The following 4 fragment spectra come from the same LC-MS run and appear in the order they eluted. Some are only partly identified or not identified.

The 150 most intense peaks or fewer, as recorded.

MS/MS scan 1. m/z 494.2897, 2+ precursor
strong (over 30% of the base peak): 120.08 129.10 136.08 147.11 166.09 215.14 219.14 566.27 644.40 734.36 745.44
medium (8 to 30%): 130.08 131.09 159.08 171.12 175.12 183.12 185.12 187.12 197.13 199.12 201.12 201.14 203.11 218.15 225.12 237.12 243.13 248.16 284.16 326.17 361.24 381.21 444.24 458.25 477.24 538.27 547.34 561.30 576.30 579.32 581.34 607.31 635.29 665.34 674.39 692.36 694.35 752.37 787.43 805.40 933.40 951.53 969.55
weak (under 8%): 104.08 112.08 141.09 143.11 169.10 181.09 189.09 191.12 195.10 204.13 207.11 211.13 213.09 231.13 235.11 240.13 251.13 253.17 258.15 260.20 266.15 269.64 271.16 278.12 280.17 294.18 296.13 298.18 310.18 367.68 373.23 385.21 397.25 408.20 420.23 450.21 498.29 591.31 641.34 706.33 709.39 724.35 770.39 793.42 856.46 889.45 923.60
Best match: ELTPSVITK
Conf.: 0.80
Peak identities:
- 147.11: y1
- 215.14: a2
- 225.12: b2-H2O
- 231.13: y2-NH3
- 243.13: b2
- 248.16: y2
- 326.17: b3-H2O
- 361.24: y3
- 373.23: y7++
- 385.21: internal TPSV
- 498.29: internal PSVIT
- 547.34: y5
- 644.40: y6
- 745.44: y7

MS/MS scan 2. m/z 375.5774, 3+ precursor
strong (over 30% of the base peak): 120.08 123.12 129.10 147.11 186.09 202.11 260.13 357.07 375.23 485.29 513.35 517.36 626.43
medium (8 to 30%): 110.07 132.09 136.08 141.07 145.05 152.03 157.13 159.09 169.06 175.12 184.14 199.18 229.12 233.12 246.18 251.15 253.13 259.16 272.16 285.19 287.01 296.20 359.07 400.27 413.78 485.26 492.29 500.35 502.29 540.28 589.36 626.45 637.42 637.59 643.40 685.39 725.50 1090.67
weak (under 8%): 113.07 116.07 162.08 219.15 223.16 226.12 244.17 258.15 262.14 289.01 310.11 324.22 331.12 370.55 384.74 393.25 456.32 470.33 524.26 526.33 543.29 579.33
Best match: GQLTVLLKPR
Conf.: 0.98
Mods: none | Calculated mass: 1123.7077 Da | Precursor mass error: +2.3 ppm | Backbone bonds with an ion: 7 of 9
Peak identities:
- 169.06: b2-NH3
- 175.12: y1
- 400.27: y3
- 413.78: y7++
- 470.33: y8++
- 513.35: y4
- 626.43: y5
- 725.50: y6

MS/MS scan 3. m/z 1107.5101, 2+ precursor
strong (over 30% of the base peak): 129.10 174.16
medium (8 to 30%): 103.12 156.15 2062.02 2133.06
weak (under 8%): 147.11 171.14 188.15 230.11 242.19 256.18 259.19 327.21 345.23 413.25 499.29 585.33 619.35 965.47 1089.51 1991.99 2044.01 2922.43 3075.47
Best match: none found

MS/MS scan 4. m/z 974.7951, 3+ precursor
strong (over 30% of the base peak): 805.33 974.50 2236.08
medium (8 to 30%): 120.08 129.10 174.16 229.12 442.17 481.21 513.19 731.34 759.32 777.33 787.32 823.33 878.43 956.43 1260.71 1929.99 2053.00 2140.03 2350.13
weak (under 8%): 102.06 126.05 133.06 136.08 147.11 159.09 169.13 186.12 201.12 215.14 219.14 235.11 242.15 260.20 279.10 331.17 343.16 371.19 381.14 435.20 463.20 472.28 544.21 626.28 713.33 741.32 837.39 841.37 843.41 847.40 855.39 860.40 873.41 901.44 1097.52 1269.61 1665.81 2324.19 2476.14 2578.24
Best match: unidentified

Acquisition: Proteolysis: trypsin.